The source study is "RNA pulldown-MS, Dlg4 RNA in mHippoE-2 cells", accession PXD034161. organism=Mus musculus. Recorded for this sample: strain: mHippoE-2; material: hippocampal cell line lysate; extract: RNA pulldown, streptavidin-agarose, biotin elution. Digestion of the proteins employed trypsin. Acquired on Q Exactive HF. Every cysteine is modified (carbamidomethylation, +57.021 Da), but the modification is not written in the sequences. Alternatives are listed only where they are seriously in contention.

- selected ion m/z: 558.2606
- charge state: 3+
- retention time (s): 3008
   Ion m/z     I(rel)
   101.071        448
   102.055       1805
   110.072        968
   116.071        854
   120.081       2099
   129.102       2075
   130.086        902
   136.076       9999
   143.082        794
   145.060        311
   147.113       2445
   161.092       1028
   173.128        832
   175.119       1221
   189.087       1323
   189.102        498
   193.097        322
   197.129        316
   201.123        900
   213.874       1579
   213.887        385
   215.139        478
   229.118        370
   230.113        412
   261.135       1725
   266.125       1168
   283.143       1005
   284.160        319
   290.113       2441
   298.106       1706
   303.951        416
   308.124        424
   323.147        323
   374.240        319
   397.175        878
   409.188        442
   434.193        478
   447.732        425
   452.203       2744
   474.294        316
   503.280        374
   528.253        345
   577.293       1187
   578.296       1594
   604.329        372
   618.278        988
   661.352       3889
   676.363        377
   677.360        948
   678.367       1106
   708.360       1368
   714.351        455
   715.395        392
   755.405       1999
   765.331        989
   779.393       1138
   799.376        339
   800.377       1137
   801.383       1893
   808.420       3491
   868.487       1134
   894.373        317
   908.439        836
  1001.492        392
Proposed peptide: HQWPSEEASM[Oxidation]DLVK - 99%
Elemental formula: C72H109N19O25S | Error: +2.2 ppm | Share of listed intensity explained: 26% | Backbone bonds with an ion: 7 of 13 | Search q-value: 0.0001 | Protein's organism: Mus musculus | Neutral mass: 1671.760 Da
Identified fragments: b3 (452.203), y1 (147.113), y1-H2O (129.102), E immonium (102.055), y6 (708.360), b2 (266.125), y7 (779.393), b6 (765.331), b5-H2O (618.278), H immonium (110.072), y1-NH3 (130.086), y8 (908.439), b3-H2O (434.193), Q immonium (101.071), y7-CH4SO (715.395), b7 (894.373), y4 (474.294)